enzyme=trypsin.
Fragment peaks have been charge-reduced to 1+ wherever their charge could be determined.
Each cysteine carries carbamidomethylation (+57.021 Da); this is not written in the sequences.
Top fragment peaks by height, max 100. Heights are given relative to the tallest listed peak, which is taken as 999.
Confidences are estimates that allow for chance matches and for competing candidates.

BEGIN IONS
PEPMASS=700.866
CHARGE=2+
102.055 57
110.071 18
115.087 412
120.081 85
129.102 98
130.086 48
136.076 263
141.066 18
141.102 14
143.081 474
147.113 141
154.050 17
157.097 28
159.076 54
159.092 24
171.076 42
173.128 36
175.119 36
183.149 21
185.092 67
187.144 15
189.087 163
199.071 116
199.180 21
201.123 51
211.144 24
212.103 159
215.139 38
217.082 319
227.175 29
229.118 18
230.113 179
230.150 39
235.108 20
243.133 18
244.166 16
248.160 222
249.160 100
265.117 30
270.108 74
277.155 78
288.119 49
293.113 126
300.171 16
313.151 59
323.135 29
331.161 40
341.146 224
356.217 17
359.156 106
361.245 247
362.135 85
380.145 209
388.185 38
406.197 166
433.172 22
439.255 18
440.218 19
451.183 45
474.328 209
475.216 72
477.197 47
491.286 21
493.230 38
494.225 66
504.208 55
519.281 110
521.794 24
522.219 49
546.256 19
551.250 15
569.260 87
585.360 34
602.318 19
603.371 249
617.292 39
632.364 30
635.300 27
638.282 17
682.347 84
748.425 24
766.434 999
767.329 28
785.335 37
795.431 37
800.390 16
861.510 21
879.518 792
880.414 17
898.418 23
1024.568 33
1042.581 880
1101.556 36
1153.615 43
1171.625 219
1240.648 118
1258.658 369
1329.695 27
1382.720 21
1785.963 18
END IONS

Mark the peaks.
102.055	Imm-E
115.087	a2
129.102	y1-H2O
130.086	y1-NH3
136.076	Imm-Y
141.066	internal AS-H2O
143.081	b2
147.113	y1
159.076	internal AS
187.144	internal LT-CO
189.087	internal SE-CO
199.071	internal SE-H2O
199.180	internal IL-CO
212.103	b3-H2O
215.139	internal LT
217.082	internal SE
227.175	internal IL
230.113	b3
230.150	y2-H2O
243.133	internal EI
248.160	y2
249.160	internal YL-CO
265.117	internal EY-CO
270.108	internal ASE-H2O
277.155	internal YL
288.119	internal ASE
293.113	internal EY
331.161	a4
341.146	b4-H2O
356.217	internal EIL
359.156	b4
361.245	y3
362.135	internal SEY-H2O
380.145	internal SEY
388.185	internal EYL-H2O
406.197	internal EYL
440.218	internal YLY
451.183	internal ASEY
474.328	y4
493.230	internal SEYL
494.225	a5
504.208	b5-H2O
519.281	internal LYEI
521.794	y8 2+
522.219	b5
569.260	internal EYLY
585.360	y5-H2O
603.371	y5
617.292	b6-H2O
635.300	b6
748.425	y6-H2O
766.434	y6
861.510	y7-H2O
879.518	y7
1024.568	y8-H2O
1042.581	y8
1153.615	y9-H2O
1171.625	y9
1240.648	y10-H2O
1258.658	y10
1329.695	y11

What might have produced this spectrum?
1. AASEYLYEILTK - near certain

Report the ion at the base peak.
That peak, m/z 766.434, is y6: the last 6 residues (YEILTK), charge 1+.

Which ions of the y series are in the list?
y1, y2, y3, y4, y5, y6, y7, y8, y9, y10 and y11.

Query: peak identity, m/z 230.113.
The ion b3 accounts for m/z 230.113: the first 3 residues (AAS), charge 1+.

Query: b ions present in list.
b2, b3, b4, b5 and b6.